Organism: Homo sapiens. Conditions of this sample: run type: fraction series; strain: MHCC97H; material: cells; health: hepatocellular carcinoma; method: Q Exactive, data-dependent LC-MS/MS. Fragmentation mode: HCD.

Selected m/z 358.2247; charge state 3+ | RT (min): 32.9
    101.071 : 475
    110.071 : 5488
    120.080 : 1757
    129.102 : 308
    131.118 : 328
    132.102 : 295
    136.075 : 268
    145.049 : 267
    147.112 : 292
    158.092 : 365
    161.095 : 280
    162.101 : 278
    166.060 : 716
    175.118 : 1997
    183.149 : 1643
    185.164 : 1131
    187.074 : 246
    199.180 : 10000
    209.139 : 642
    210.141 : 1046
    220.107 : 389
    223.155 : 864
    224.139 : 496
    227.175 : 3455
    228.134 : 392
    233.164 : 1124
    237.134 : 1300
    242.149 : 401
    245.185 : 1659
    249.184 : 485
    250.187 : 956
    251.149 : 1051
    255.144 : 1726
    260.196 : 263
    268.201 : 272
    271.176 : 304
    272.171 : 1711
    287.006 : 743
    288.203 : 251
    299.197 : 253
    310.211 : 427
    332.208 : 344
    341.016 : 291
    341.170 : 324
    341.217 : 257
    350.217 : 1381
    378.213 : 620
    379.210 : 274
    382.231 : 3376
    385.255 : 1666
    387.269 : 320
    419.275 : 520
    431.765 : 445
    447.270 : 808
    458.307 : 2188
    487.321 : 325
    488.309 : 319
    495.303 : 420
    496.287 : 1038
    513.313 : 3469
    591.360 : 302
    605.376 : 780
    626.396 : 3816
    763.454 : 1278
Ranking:
1. PLVHLQLPR: 99%
Mods: none
Error: -2.8 ppm
Matched intensity: 53%
Protein match: TBC1 domain family member 23 (TBC1D23, Q9NUY8)
Location: 134-142
Taxon: Homo sapiens
Residues the ladder does not order: none
Fragment ions:
imm H: 110.071
y5: 626.396
y4: 513.313
y6++: 382.231
y1: 175.118
y2-NH3: 255.144
y2: 272.171
y3: 385.255
a2: 183.149
internal LVH: 350.217
internal VH: 237.134
y6: 763.454
internal HL: 251.149
y4-NH3: 496.287
internal HL-CO: 223.155
b4: 447.270
internal VH-CO: 209.139
a4: 419.275
b4++: 224.139
imm Q: 101.071
y7++: 431.765
b3: 310.211
y4-H2O: 495.303
internal LQ: 242.149
y1-NH3: 158.092
y8++: 488.309
internal HLQ: 379.210